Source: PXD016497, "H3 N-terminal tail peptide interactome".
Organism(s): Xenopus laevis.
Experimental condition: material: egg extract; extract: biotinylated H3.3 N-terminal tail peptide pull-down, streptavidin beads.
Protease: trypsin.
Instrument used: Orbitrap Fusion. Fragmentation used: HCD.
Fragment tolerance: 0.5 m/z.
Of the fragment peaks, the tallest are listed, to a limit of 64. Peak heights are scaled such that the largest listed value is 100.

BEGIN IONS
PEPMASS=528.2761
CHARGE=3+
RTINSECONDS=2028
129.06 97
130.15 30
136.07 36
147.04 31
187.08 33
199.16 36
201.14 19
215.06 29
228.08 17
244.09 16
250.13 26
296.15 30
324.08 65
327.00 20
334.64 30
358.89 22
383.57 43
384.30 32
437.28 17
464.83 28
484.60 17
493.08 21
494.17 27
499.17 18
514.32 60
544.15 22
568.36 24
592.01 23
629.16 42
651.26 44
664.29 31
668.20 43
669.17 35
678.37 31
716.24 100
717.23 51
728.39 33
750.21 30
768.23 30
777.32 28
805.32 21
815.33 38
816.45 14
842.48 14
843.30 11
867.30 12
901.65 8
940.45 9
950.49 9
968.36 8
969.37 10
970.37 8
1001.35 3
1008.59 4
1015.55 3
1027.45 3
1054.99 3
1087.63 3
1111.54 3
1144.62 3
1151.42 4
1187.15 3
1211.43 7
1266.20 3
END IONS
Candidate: HWPFTVVSDGGRPK
Certainty: 99%
Not ruled out: none found
PTMs: none
Formula: C73H107N21O19
Theoretical neutral mass: 1581.8052 Da
Observed mass: 1581.806 Da
Marked peaks: 129.06: y1-H2O, 147.04: y1, 244.09: y2, 296.15: a2, 324.08: b2, 358.89: y7++, 499.17: y10-H2O++, 514.32: y5, 592.01: b11++, 629.16: y6, 716.24: y7, 717.23: y7 M+1, 768.23: b6, 815.33: y8, 816.45: y8 M+1, 867.30: b7, 1015.55: y10, 1144.62: y11-H2O